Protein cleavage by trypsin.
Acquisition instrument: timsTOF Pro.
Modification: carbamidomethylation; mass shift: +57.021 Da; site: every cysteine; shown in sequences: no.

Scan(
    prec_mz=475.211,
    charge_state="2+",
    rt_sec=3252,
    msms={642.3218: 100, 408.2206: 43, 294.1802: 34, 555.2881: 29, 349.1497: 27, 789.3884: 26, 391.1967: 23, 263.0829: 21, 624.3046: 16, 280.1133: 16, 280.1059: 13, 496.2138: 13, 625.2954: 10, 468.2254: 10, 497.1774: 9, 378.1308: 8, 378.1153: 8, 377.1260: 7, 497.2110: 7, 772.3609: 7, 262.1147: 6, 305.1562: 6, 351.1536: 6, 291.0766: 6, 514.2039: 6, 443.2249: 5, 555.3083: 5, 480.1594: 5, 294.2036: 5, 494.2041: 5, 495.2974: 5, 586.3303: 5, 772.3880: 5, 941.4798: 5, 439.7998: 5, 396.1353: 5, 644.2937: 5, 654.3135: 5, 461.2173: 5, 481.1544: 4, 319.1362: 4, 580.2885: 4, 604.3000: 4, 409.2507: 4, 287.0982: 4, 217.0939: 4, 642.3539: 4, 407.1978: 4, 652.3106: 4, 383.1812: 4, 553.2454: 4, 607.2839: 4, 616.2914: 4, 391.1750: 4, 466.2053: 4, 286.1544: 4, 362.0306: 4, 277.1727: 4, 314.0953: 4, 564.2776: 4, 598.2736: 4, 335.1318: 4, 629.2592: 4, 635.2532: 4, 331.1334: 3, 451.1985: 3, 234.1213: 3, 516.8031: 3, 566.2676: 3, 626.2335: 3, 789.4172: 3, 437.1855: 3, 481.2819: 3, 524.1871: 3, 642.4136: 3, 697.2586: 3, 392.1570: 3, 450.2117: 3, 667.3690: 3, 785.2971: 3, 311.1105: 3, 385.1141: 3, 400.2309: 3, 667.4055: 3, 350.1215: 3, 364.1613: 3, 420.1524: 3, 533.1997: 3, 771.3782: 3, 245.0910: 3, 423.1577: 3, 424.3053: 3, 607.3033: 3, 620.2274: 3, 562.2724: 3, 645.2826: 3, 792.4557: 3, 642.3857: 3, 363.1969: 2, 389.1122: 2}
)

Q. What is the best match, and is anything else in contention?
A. CFSFNFK (confidence 0.99)

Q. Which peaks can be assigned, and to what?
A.
* 642.3218 = y5
* 408.2206 = y3
* 294.1802 = y2
* 555.2881 = y4
* 349.1497 = internal SFN
* 789.3884 = y6
* 391.1967 = y3-NH3
* 624.3046 = y5-H2O
* 280.1133 = a2
* 496.2138 = internal FSFN
* 625.2954 = y5-NH3
* 377.1260 = b3-H2O
* 772.3609 = y6-NH3
* 262.1147 = internal FN
* 466.2053 = parent-H2O(2+)
* 234.1213 = internal FN-CO
* 524.1871 = b4-H2O
* 785.2971 = b6-H2O
* 771.3782 = y6-H2O

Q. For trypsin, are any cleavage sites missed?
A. None present.

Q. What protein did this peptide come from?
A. Galactose-specific lectin nattectin-like (LOC116046602, A0A8C9ZAZ8, Sander lucioperca), residues 101 to 107.